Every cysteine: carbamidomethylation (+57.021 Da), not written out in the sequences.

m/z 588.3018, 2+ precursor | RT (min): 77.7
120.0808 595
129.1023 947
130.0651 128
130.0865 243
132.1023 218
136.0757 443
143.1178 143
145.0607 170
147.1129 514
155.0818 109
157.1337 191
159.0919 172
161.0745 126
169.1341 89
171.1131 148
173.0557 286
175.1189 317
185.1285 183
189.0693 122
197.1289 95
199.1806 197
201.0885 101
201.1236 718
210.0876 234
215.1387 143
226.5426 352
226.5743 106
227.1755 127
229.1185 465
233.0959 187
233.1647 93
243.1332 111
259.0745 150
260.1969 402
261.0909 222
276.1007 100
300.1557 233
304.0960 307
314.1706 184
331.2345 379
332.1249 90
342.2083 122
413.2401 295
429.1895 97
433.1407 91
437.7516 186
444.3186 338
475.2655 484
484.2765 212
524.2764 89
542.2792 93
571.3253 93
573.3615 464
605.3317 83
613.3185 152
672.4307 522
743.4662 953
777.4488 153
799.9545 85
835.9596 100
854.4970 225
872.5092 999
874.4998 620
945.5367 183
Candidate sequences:
1) DGMEAVELALK (75%)
2) DGMEAVELAIK (25%)
Annotation for the leading candidate: y1 147.1129, y2 260.1969, y3 331.2345, y4 444.3186, y5 573.3615, y6 672.4307, y7 743.4662, y8 872.5092, b2 173.0557, b3 304.0960, b4 433.1407, y1-H2O 129.1023, y1-NH3 130.0865, y8-H2O 854.4970, a2 145.0607, a3 276.1007, int(EAV) 300.1557, int(ELA) 314.1706, int(MEA) 332.1249, int(AVEL) 413.2401

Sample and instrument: The sample comes from Fervidobacterium pennivorans DSM 9078. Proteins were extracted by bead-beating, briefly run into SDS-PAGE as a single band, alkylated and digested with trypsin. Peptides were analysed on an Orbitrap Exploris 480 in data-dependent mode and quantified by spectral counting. Conditions of this sample: strain: DSM 9078; genome: CP003260. Peptides were generated by digestion with trypsin. Data were collected on Orbitrap Exploris 480.